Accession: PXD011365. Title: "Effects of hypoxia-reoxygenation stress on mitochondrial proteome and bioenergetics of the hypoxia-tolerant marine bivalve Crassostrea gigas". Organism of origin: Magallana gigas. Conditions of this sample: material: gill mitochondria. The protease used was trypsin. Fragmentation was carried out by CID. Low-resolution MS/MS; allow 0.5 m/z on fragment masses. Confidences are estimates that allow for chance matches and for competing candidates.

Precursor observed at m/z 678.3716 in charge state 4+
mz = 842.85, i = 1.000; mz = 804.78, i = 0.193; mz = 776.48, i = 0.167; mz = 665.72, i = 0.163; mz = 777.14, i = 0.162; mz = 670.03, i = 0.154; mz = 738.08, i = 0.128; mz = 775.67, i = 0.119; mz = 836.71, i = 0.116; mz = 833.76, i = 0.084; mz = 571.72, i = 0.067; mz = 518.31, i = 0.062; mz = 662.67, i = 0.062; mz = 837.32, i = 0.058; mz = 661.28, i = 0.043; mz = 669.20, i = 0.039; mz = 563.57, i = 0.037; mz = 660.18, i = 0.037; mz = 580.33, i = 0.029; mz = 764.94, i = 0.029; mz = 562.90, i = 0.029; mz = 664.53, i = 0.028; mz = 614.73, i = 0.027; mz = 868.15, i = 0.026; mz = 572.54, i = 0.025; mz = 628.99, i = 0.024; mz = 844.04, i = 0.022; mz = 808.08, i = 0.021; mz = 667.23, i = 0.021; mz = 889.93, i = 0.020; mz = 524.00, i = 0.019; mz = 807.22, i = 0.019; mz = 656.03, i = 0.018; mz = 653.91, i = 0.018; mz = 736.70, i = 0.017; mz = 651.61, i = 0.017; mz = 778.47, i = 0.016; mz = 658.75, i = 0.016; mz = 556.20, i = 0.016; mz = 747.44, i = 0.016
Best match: GQNSLREM[Oxidation]LNPLIIEVIEDKNLR - 0.99
Calculated mass: 2709.4483 Da | Backbone bonds with an ion: 7 of 22 | Stretches of unproven order: G1-Q2, R6-L9, L12-R23
Fragment matches:
mz = 842.85, i = 1.000, assignment = y21+++; mz = 804.78, i = 0.193, assignment = y20+++; mz = 776.48, i = 0.167, assignment = y13++; mz = 665.72, i = 0.163, assignment = unassigned; mz = 777.14, i = 0.162, assignment = unassigned; mz = 670.03, i = 0.154, assignment = unassigned; mz = 738.08, i = 0.128, assignment = y18+++; mz = 775.67, i = 0.119, assignment = y19+++; mz = 836.71, i = 0.116, assignment = unassigned; mz = 833.76, i = 0.084, assignment = y14++; mz = 571.72, i = 0.067, assignment = unassigned; mz = 518.31, i = 0.062, assignment = unassigned; mz = 662.67, i = 0.062, assignment = unassigned; mz = 837.32, i = 0.058, assignment = unassigned; mz = 661.28, i = 0.043, assignment = unassigned; mz = 669.20, i = 0.039, assignment = unassigned; mz = 563.57, i = 0.037, assignment = unassigned; mz = 660.18, i = 0.037, assignment = unassigned; mz = 580.33, i = 0.029, assignment = unassigned; mz = 764.94, i = 0.029, assignment = unassigned; mz = 562.90, i = 0.029, assignment = unassigned; mz = 664.53, i = 0.028, assignment = unassigned; mz = 614.73, i = 0.027, assignment = unassigned; mz = 868.15, i = 0.026, assignment = unassigned; mz = 572.54, i = 0.025, assignment = unassigned; mz = 628.99, i = 0.024, assignment = b11++; mz = 844.04, i = 0.022, assignment = unassigned; mz = 808.08, i = 0.021, assignment = unassigned; mz = 667.23, i = 0.021, assignment = unassigned; mz = 889.93, i = 0.020, assignment = unassigned; mz = 524.00, i = 0.019, assignment = unassigned; mz = 807.22, i = 0.019, assignment = unassigned; mz = 656.03, i = 0.018, assignment = unassigned; mz = 653.91, i = 0.018, assignment = unassigned; mz = 736.70, i = 0.017, assignment = unassigned; mz = 651.61, i = 0.017, assignment = unassigned; mz = 778.47, i = 0.016, assignment = unassigned; mz = 658.75, i = 0.016, assignment = unassigned; mz = 556.20, i = 0.016, assignment = unassigned; mz = 747.44, i = 0.016, assignment = unassigned